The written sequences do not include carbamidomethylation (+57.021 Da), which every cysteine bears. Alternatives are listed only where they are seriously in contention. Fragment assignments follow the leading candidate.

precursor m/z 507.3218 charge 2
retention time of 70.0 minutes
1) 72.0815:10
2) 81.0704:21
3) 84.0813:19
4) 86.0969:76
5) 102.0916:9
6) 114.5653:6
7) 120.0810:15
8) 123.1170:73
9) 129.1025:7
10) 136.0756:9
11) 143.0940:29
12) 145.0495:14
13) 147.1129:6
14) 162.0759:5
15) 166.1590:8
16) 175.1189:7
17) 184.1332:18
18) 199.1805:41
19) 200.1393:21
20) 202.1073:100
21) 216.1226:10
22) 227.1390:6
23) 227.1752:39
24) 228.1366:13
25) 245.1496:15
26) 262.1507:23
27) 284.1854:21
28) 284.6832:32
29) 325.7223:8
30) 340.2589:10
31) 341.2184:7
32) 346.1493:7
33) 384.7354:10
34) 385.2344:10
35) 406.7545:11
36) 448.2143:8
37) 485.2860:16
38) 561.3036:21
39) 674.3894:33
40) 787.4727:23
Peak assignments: imm L/I = 86.0969, y(1) = 175.1189, a(2) = 199.1805, b(2) = 227.1752, y(2) = 262.1507, b(3) = 340.2589, y(7)-18^2 = 385.2344, y(4) = 448.2143, y(5) = 561.3036, y(6) = 674.3894, y(7) = 787.4727
Sequence: LLILLADSR
Conf.: secure, 99%
Mods: none
Elemental formula: C46H84N12O13
Calculated monoisotopic mass: 1012.6281 Da
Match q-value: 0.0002
Source protein: YihA6, YihA/EngB-like GTPase (YihA6, D8LDH7)
Residues: 371-379
Neutral mass: 1012.629 Da

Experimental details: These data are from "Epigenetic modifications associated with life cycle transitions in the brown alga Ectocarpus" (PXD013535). Organism of origin: Ectocarpus siliculosus. The sample: strain: Ec32; material: histones from isolated nuclei; extract: acid-extracted histones, SDS-PAGE gel band, protease digest. Protease for the digest: trypsin. Precursors were fragmented using HCD; instrument: Q Exactive HF-X.